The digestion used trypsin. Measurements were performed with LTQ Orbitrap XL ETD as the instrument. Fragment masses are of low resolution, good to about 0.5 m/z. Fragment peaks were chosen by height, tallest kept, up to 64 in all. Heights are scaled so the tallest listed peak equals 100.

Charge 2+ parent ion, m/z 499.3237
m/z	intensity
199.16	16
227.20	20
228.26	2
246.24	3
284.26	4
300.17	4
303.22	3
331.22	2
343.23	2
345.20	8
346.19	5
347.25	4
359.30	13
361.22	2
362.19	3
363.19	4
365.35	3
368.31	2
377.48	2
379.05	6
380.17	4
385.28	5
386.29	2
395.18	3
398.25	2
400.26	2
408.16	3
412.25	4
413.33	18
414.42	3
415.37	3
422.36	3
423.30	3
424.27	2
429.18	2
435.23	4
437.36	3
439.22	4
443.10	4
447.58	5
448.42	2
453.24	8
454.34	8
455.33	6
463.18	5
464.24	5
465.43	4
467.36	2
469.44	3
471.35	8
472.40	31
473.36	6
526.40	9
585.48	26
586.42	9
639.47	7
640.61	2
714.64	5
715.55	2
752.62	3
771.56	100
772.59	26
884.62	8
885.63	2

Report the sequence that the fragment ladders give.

The precursor has m/z 499.3237 and charge 2+, which gives a neutral mass of 996.633 Da.

The y ladder begins at 19.018 (water plus a proton) and is read from the C-terminus:
y2 246.24: +227.22 = possibly A + R, or K/Q + V, or L/I + N
y3 359.30: +113.06 = L/I
y4 472.40: +113.10 = L/I
y5 585.48: +113.08 = L/I
y? 771.56: +186.08 = possibly W, or A + D, or E + G, or S + V
y? 884.62: +113.06 = L/I
How far from the last y ion to MH+? 113.02 = L/I

Starting from a proton (1.007), the b series reads from the N-terminus:
b2 227.20: +226.19 = possibly E + P, or L/I + L/I
b3 284.26: +57.06 = G
b4 413.33: +129.07 = E
b5 526.40: +113.07 = L/I
b6 639.47: +113.07 = L/I
b7 752.62: +113.15 = L/I
Final b -> MH+ less water: 227.01 = possibly A + R, or K/Q + V, or L/I + N

Reading, N- to C-terminus: LLGELLL<227.22> (unresolved stretches are given as masses). I and L are not distinguished.

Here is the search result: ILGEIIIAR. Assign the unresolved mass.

The gap of 227.22 is AR, calculated 227.138.
The peptide's calculated mass is 996.633 Da.

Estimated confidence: secure, 99%
Fragment assignments: 199.16 a2, 227.20 b2, 246.24 y2, 284.26 b3, 359.30 y3, 385.28 a4, 413.33 b4, 414.42 b4 13C, 472.40 y4, 473.36 y4 13C, 526.40 b5, 585.48 y5, 586.42 y5 13C, 639.47 b6, 640.61 b6 13C, 752.62 b7, 771.56 y7, 772.59 y7 13C, 884.62 y8, 885.63 y8 13C